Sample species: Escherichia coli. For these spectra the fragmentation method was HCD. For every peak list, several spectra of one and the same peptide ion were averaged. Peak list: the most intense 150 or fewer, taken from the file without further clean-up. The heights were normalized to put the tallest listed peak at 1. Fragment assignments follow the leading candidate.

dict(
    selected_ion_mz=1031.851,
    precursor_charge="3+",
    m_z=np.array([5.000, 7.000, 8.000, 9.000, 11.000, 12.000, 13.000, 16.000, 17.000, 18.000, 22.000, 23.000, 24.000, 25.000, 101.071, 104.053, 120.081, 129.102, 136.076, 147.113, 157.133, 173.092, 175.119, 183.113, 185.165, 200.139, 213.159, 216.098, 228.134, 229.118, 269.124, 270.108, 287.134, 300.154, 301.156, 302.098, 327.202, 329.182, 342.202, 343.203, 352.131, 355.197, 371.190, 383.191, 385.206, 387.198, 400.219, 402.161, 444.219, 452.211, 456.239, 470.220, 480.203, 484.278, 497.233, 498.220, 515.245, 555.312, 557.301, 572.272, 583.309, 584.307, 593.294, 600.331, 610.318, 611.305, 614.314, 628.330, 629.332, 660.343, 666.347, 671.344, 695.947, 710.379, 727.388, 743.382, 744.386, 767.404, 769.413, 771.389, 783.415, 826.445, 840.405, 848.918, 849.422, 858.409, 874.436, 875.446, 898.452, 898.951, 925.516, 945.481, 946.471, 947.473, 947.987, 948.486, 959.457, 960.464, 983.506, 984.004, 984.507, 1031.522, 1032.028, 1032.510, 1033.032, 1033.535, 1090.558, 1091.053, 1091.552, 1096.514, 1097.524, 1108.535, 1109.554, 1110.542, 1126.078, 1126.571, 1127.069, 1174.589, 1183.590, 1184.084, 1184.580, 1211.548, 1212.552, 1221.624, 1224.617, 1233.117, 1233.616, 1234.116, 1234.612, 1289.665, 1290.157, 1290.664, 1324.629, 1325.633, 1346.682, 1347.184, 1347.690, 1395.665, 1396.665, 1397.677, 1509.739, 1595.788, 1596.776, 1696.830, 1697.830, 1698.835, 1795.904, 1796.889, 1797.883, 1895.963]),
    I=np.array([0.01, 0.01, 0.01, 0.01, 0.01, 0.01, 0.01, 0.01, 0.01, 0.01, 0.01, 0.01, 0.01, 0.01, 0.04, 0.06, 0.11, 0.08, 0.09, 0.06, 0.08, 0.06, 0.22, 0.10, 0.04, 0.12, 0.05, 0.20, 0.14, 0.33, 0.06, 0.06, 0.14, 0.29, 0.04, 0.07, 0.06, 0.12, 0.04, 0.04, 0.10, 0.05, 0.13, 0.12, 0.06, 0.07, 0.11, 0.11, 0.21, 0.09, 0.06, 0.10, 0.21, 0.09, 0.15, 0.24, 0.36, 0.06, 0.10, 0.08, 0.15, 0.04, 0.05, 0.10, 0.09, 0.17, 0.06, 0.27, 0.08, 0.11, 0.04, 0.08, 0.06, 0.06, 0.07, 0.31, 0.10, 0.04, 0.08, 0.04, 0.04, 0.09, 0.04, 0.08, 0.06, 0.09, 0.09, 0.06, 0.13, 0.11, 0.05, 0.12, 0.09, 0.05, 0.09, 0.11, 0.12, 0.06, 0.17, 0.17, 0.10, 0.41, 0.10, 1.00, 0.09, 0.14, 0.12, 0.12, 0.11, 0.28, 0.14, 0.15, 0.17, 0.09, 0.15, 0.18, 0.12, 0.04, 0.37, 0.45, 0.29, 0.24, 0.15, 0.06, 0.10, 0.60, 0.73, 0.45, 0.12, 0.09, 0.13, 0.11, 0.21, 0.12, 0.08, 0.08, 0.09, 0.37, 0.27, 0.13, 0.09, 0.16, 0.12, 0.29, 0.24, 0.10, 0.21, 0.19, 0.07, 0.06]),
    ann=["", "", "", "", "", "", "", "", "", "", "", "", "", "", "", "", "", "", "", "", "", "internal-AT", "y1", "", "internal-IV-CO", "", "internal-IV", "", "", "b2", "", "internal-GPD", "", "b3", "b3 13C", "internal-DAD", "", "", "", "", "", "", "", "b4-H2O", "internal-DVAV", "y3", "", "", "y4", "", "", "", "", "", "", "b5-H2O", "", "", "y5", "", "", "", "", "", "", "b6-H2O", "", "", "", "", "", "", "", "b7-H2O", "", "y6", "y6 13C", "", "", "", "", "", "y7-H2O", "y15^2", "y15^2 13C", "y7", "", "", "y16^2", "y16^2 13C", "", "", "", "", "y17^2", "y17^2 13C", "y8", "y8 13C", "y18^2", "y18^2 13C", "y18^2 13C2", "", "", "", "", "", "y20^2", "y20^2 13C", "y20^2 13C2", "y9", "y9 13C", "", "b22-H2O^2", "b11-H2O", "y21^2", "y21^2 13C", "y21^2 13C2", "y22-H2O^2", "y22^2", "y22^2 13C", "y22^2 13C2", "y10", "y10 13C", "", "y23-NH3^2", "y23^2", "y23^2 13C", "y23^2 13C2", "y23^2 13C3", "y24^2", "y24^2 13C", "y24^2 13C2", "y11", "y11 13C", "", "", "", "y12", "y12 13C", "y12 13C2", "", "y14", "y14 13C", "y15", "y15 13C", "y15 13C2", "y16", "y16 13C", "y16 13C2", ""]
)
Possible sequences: {"LDATN[+0.9840]IVDADVAVVTSIALDHTDWLGPDR": "99%"}
Modified residues: deamidation on N5; Chemical formula: C135H213N35O48; Calculated mass: 3092.5302 Da; Backbone bonds with an ion: 23 of 28; Species: Escherichia coli; Stretches of unproven order: L1-D2, T4-N5, D10-V11, S16-I17, P27-D28